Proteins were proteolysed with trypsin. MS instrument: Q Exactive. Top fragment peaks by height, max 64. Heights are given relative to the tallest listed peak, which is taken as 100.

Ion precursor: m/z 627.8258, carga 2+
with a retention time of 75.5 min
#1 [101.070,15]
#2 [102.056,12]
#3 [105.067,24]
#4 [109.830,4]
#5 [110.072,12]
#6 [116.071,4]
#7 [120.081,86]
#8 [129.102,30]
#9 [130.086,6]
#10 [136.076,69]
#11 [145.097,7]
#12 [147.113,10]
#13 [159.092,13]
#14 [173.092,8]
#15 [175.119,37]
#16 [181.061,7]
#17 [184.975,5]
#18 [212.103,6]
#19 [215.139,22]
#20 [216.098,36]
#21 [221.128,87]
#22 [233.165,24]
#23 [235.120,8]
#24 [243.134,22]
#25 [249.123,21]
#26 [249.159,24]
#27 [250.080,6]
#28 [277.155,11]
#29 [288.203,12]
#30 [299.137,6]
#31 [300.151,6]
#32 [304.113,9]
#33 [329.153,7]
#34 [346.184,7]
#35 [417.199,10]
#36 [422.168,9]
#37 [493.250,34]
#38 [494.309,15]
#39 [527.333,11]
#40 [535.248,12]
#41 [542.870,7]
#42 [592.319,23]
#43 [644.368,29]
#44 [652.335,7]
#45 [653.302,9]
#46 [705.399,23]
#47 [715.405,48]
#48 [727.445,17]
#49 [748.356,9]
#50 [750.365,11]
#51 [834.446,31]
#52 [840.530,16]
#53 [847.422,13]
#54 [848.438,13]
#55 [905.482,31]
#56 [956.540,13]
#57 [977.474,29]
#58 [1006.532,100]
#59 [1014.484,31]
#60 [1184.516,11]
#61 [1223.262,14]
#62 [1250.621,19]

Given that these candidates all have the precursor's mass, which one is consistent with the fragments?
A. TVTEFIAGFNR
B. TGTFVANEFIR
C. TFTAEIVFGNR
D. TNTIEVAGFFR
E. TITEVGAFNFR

Choose C, TFTAEIVFGNR. Matched fragment ions of the b and y series: 2 for A, 2 for B, 9 for C, 2 for D and 2 for E.

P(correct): 99%
Assignments: 175.119 is y1 +R, 346.184 is y3 +GN, 493.250 is y4 +F, 592.319 is y5 +V, 705.399 is y6 +I, 834.446 is y7 +E, 905.482 is y8 +A, 1006.532 is y9 +T, 249.123 is b2 +TF, 329.153 is y3-NH3, 221.128 is a2, 102.056 is imm E, 120.081 is imm F